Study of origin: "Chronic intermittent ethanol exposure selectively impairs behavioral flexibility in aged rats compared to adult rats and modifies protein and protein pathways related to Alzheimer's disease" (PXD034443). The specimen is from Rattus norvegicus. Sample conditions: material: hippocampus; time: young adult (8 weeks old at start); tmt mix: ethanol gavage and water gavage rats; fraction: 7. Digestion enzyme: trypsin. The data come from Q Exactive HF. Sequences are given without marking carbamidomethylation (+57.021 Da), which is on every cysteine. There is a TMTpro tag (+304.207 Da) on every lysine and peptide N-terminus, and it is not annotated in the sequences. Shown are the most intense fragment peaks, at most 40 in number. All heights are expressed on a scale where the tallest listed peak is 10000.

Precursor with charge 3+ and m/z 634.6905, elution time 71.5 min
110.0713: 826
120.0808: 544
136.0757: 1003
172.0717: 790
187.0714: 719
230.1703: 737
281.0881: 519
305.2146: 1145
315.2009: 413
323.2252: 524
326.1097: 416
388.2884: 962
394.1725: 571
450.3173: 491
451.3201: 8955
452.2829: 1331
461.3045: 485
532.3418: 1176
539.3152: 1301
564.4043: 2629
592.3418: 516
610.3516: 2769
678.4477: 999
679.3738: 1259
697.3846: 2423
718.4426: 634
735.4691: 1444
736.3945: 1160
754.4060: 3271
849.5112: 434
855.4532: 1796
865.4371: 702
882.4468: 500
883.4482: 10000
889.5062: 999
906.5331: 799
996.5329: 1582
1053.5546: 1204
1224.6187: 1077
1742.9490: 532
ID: FSASGELGNGNIK
Conf.: 99%
Other possibilities: none found
Formula: C71[13C]14H138N18[15N]4O26; Calculated mass: 1901.0504 Da; Bonds covered: 12 of 12; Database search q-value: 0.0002; From protein: Proliferating cell nuclear antigen (Pcna, P04961); Location: 169-181; Taxon: Rattus norvegicus; Neutral mass: 1901.050 Da; Order not shown by the fragments: none
Assigned peaks: 883.4482 (b6) | 451.3201 (y1) | 754.4060 (b5) | 610.3516 (b3) | 564.4043 (y2) | 697.3846 (b4) | 855.4532 (a6) | 996.5329 (b7) | 735.4691 (y4) | 452.2829 (b1) | 539.3152 (b2) | 679.3738 (b4-H2O) | 1053.5546 (b8) | 736.3945 (b5-H2O) | 305.2146 (intact tag) | 1224.6187 (b10) | 678.4477 (y3) | 889.5062 (y6-NH3) | 906.5331 (y6) | 172.0717 (GN internal) | 187.0714 (GE internal) | 865.4371 (b6-H2O) | 718.4426 (y4-NH3) | 120.0808 (immonium F) | 592.3418 (b3-H2O) | 849.5112 (y5)